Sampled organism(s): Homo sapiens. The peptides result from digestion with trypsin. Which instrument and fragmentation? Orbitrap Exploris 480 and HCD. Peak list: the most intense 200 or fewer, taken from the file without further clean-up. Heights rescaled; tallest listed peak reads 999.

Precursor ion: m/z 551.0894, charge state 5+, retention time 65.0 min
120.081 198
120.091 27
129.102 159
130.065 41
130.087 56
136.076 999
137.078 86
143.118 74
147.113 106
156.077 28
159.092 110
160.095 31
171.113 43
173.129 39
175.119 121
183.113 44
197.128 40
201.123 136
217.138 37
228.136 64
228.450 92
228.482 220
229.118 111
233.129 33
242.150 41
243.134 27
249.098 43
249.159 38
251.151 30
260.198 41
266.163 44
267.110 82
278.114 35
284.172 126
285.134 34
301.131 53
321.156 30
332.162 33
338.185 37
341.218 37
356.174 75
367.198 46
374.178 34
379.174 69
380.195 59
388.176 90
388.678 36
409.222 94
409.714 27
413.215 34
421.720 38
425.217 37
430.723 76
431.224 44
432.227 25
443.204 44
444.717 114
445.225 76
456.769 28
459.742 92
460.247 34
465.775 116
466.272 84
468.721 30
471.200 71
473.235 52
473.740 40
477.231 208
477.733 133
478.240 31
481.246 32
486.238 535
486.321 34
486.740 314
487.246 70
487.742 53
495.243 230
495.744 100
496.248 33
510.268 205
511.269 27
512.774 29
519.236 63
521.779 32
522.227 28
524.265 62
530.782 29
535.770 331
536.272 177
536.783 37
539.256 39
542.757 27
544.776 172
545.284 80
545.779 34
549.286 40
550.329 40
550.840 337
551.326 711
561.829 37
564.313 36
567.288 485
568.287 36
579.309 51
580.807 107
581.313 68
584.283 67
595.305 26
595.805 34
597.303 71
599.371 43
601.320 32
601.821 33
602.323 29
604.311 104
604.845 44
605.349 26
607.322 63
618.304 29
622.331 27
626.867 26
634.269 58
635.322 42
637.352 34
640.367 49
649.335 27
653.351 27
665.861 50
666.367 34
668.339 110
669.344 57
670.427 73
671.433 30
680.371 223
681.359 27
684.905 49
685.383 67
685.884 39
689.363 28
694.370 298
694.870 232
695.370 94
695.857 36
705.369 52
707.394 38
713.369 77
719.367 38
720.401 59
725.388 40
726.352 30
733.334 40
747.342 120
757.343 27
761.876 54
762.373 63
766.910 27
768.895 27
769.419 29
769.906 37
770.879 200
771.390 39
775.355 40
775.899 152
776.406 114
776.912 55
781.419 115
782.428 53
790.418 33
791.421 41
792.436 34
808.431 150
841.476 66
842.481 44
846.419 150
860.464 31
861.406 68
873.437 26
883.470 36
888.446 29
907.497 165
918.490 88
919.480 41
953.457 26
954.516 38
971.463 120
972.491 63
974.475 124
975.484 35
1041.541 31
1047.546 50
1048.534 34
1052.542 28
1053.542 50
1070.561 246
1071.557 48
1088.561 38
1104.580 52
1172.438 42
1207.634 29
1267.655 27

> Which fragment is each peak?
147.113	y1 +K
284.172	y2 +H
413.215	y3 +E
510.268	y4 +P
597.303	y5 +S
668.339	y6 +A
781.419	y7 +L
918.490	y8 +H
459.742	y8^2
524.265	y9^2 +E
580.807	y10^2 +L
637.352	y11^2 +L
665.861	y12^2 +G
694.370	y13^2 +G
775.899	y14^2 +Y
791.421	y22^3
267.110	b2 +EH
380.195	b3 +L
775.355	b7
388.176	b7^2
888.446	b8 +L
444.717	b8^2
495.243	b9^2 +T
1088.561	b10 +V
544.776	b10^2
601.320	b11^2 +L
129.102	y1-H2O
130.087	y1-NH3
266.163	y2-H2O
766.910	y14-H2O^2
249.098	b2-H2O
757.343	b7-H2O
379.174	b7-H2O^2
971.463	b9-H2O
486.238	b9-H2O^2
535.770	b10-H2O^2
143.118	int(GL-CO)
171.113	int(GL)
173.129	int(LS-CO)
183.113	int(LS-H2O)
201.123	int(LS)
228.136	int(NL)
243.134	int(LE)
251.151	int(HL)
278.114	int(YGG)
341.218	int(GGLL)
136.076	imm. Y
137.078	imm. Y isotope
388.678	b7^2 isotope
460.247	y8^2 isotope
486.740	b9-H2O^2 isotope
495.744	b9^2 isotope
496.248	b9^2 2nd isotope
511.269	y4 isotope
536.272	b10-H2O^2 isotope
581.313	y10^2 isotope
601.821	b11^2 isotope
602.323	b11^2 2nd isotope
666.367	y12^2 isotope
669.344	y6 isotope
694.870	y13^2 isotope
695.370	y13^2 2nd isotope
776.406	y14^2 isotope
776.912	y14^2 2nd isotope
782.428	y7 isotope

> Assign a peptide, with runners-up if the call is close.
  EHLSHGNLTVLYGGLLEHLASPEHK - 99%
Likely also present: IDAFHYVQLGTAYR (3+), giving y1 175.119, b2 229.118, y2 338.185, y3 409.222, y5 567.288, b5 584.283, y6 680.371, b6 747.342, y7 808.431, b7 846.419, y8 907.497, b8 974.475, y9 1070.561